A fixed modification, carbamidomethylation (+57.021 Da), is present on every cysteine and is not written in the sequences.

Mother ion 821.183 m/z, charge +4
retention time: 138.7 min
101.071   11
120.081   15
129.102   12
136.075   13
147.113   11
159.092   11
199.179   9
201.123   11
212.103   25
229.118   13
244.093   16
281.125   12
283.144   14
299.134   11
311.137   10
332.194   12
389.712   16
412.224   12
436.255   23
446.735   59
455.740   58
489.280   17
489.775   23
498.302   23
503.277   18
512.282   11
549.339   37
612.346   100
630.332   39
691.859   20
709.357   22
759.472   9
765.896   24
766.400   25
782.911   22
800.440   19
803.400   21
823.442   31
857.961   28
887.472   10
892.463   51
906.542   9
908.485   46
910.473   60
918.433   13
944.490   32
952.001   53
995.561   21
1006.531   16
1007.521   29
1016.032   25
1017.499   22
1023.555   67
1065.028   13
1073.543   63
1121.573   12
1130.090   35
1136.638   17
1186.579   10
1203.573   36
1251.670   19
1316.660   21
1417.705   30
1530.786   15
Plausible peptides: {"IRVENPNSLLDQSTALLTLWVDREGENAK": 0.99}
Chemical formula: C142H233N41O48
Calculated monoisotopic mass: 3280.7052 Da
Backbone bonds with an ion: 19 of 28
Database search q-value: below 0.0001
Protein: Ankyrin-1 (Ank1, Q02357)
Protein's organism: Mus musculus
Interpreted peaks:
147.113  y1 +K
332.194  y3 +NA
803.400  y7
918.433  y8 +D
1017.499  y9 +V
1203.573  y10 +W
1316.660  y11 +L
1417.705  y12 +T
709.357  y12(2+)
1530.786  y13 +L
765.896  y13(2+)
857.961  y15(2+) +AL
908.485  y16(2+) +T
952.001  y17(2+) +S
1016.032  y18(2+) +Q
1073.543  y19(2+) +D
1130.090  y20(2+) +L
498.302  b4
612.346  b5 +N
823.442  b7 +PN
412.224  b7(2+)
910.473  b8 +S
455.740  b8(2+)
1023.555  b9 +L
512.282  b9(2+)
1136.638  b10 +L
1251.670  b11 +D
129.102  y1-H2O
201.123  y2-NH3
1007.521  y18-NH3(2+)
1065.028  y19-NH3(2+)
1121.573  y20-NH3(2+)
892.463  b8-H2O
446.735  b8-H2O(2+)
1006.531  b9-NH3
503.277  b9-H2O(2+)
995.561  a9
212.103  int. NP
229.118  int. VE
244.093  int. EN
281.125  int. PNS-H2O
299.134  int. PNS
101.071  Q immonium
159.092  W immonium
766.400  y13(2+) M+1

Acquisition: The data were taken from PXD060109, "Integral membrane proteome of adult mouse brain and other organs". The specimen is from Mus musculus. Conditions of this sample: genotype: wild type; material: spleen; extract: integral membrane fraction (carbonate-extracted); time: adult. enzyme=trypsin.